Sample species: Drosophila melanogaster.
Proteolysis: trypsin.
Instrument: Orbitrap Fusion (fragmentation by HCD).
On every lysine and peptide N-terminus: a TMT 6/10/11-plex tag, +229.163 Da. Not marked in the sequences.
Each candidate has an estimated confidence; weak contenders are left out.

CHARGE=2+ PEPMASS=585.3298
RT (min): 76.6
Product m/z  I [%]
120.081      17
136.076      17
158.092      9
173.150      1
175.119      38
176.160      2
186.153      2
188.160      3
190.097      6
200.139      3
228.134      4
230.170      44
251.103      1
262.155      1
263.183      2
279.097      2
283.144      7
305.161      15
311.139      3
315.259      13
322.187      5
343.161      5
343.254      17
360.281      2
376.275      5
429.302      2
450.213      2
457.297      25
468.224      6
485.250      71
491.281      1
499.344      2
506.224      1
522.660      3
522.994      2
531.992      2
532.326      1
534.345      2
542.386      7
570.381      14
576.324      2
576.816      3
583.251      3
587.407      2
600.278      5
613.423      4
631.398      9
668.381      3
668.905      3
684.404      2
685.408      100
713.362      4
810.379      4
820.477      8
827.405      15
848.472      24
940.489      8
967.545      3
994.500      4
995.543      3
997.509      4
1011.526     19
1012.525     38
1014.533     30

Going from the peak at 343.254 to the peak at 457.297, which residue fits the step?
They sit 114.043 apart, and that matches asparagine (N) (residue mass 114.043).

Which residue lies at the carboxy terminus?
R, that is, arginine.

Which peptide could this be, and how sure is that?
LNIDYFR
Estimated confidence: 99%

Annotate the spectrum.
| m/z | ion |
|---|---|
| 120.081 | imm. F |
| 136.076 | imm. Y |
| 158.092 | y1-NH3 |
| 175.119 | y1 |
| 200.139 | int. NI-CO |
| 228.134 | int. NI |
| 230.170 | cleaved tag |
| 251.103 | int. DY-CO |
| 279.097 | int. DY |
| 283.144 | int. YF-CO |
| 305.161 | y2-NH3 |
| 311.139 | int. YF |
| 315.259 | a1 |
| 322.187 | y2 |
| 343.161 | int. NID |
| 343.254 | b1 |
| 429.302 | a2 |
| 457.297 | b2 |
| 468.224 | y3-NH3 |
| 485.250 | y3 |
| 506.224 | int. NIDY |
| 542.386 | a3 |
| 570.381 | b3 |
| 576.324 | prec-H2O²⁺ |
| 576.816 | prec-NH3²⁺ |
| 583.251 | y4-NH3 |
| 600.278 | y4 |
| 668.381 | b4-NH3 |
| 685.408 | b4 |
| 713.362 | y5 |
| 810.379 | y6-NH3 |
| 820.477 | a5 |
| 827.405 | y6 |
| 848.472 | b5 |
| 967.545 | a6 |
| 995.543 | b6 |

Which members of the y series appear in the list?
y1, y2, y3, y4, y5 and y6.

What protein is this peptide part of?
RE01453p (Dmel\CG15211, Q9VZ71), residues 39 to 45.

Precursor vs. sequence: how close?
theoretical_mz=585.3295; error=+0.6 ppm.

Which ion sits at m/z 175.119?
The ion y1 gives the peak at m/z 175.119; it corresponds to the last residue (R), charge 1+.